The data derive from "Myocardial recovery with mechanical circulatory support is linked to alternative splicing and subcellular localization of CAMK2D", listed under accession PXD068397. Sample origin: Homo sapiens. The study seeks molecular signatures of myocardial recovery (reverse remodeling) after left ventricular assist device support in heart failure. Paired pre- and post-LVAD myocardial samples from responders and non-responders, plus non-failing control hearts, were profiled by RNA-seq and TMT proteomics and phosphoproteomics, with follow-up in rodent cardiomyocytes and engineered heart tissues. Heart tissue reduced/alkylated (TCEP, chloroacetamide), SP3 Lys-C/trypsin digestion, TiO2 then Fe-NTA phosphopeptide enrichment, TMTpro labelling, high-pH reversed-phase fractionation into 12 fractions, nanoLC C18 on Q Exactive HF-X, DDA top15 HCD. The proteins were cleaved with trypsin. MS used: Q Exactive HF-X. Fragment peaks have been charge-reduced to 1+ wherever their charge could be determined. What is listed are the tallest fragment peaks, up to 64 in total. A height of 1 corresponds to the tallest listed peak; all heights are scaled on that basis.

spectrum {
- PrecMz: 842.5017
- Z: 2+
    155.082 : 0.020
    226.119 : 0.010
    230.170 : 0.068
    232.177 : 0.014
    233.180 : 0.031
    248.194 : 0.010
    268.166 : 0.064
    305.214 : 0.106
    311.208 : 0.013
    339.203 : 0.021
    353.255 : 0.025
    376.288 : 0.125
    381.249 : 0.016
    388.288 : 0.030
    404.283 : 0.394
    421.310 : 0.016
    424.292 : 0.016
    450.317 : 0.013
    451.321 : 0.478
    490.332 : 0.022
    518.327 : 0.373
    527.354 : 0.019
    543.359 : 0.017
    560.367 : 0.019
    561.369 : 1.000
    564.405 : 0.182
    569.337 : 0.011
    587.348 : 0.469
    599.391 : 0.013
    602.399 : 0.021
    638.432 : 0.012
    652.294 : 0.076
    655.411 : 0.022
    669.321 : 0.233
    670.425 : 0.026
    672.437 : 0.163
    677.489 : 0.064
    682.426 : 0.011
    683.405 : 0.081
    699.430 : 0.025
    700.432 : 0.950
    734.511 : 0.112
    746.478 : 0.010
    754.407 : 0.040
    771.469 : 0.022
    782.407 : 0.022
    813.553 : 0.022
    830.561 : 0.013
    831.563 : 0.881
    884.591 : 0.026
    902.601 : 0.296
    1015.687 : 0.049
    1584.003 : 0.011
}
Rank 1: [TMTpro]-VNC[Trioxidation]LAPGLIK[TMTpro]
Estimated probability: 90%
Other candidates: none
Formula: C62[13C]14H132N14[15N]4O21S
Calculated monoisotopic mass: 1682.9886 Da
Error: +0.1 ppm
Bonds covered: 9 of 9
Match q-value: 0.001
Precursor neutral mass: 1682.989 Da
Stretches of unproven order: none
Interpreted peaks:
155.082  internal PG
226.119  internal APG
268.166  internal PGL
305.214  intact tag
339.203  internal LAPG
376.288  a1
381.249  internal PGLI
404.283  b1
451.321  y1
490.332  a2
518.327  b2
564.405  y2
652.294  b3-NH3
669.321  b3
677.489  y3
734.511  y4
754.407  a4
782.407  b4
831.563  y5
902.601  y6
1015.687  y7